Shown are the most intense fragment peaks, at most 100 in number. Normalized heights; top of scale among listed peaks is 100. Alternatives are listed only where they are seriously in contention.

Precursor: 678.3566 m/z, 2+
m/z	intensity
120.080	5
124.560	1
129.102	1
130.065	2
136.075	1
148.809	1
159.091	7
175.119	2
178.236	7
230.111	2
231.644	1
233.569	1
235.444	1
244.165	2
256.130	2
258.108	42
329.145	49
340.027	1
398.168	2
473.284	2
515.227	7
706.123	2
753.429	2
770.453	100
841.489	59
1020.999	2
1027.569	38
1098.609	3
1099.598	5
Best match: [Carbamyl]-DVAWAPSLGLQR
Probability: 85%
Modifications: carbamylation on the N-terminus; Chemical formula: C60H94N18O18; Precursor mass error: -0.5 ppm; Matched intensity: 90%; Bonds covered: 6 of 11; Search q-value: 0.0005; From protein: Protein SEC13 homolog (LOC113505023, A0A7E5WRE9); Position in protein: 215-226; Protein's organism: Trichoplusia ni; Precursor neutral mass: 1354.699 Da; Order not shown by the fragments: D1-V2, P6-L8, G9-Q11
What each peak is:
y7: 770.453
y8: 841.489
b3: 329.145
b2: 258.108
y9: 1027.569
b4: 515.227
imm W: 159.091
y10: 1098.609
y7-NH3: 753.429
y4: 473.284
a2: 230.111
internal APS: 256.130
y1: 175.119

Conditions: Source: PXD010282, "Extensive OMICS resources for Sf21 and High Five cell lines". Species in the dataset: Spodoptera frugiperda and Trichoplusia ni. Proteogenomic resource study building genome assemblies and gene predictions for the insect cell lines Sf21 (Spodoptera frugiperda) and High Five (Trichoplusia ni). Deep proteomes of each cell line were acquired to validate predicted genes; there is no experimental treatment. Sample details: strain: High Five; material: cells; extract: tryptic peptides, high pH reversed-phase prefractionated; method: MaxQuant Andromeda peak list, HCD FTMS. Enzymatic digestion was performed using trypsin. Multiply charged fragments may be listed at their singly charged m/z, since the data were charge-deconvoluted.